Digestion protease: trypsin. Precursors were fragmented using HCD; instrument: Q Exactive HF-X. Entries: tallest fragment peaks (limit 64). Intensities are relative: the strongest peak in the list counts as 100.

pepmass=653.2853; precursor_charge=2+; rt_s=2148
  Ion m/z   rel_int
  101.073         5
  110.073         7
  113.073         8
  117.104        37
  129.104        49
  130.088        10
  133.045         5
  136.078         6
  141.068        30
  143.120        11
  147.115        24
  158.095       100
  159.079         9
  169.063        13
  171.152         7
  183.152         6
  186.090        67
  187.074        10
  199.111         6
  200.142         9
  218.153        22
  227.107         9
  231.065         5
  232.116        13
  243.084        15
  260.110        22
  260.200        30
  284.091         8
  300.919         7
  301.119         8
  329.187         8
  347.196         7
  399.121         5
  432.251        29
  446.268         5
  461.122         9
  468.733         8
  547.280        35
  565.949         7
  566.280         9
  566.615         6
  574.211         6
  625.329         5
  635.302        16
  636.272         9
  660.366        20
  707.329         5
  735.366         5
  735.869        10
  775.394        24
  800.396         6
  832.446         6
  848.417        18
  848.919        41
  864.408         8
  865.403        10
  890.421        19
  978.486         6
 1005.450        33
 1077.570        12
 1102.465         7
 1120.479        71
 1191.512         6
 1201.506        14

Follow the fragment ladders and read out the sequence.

A precursor at m/z 653.2853 with charge 2+ means a neutral mass of 1304.556 Da.

y ions, from the C-terminus, starting at water plus a proton (19.018):
y1 147.115: +128.097 = K
y2 260.200: +113.085 = L/I
y4 432.251: +172.051 = a gap that may be D + G (this step gives no order)
y5 547.280: +115.029 = D
y6 660.366: +113.086 = L/I
y7 775.394: +115.028 = D
y8 890.421: +115.027 = D
y9 1005.450: +115.029 = D
y10 1120.479: +115.029 = D
y11 1191.512: +71.033 = A
From the end of the y ladder to the whole peptide (MH+): 114.05 = N

For the b series, read from the N-terminus and start from a proton (1.007):
b2 186.090: +185.083 = a gap that may be A + N, or G + Q (this step gives no order)
b3 301.119: +115.029 = D

Reading, N- to C-terminus: NADDDDLD<gap 172.051>LK (unresolved stretches are given as masses). Each L may be isoleucine.

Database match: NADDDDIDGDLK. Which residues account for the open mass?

- GD: calculated 172.048, observed 172.051
Whole peptide: calculated 1304.537 Da, measured 1304.556.

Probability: 99%
Peak labels:
129.10 → y1-H2O
130.09 → y1-NH3
147.12 → y1
158.10 → a2
159.08 → int AD-CO
169.06 → b2-NH3
186.09 → b2
187.07 → int AD
231.07 → int DD
260.20 → y2
284.09 → b3-NH3
301.12 → b3
399.12 → b4-NH3
432.25 → y4
461.12 → int DDDD
547.28 → y5
660.37 → y6
775.39 → y7
890.42 → y8
1005.45 → y9
1102.47 → y10-H2O
1120.48 → y10
1191.51 → y11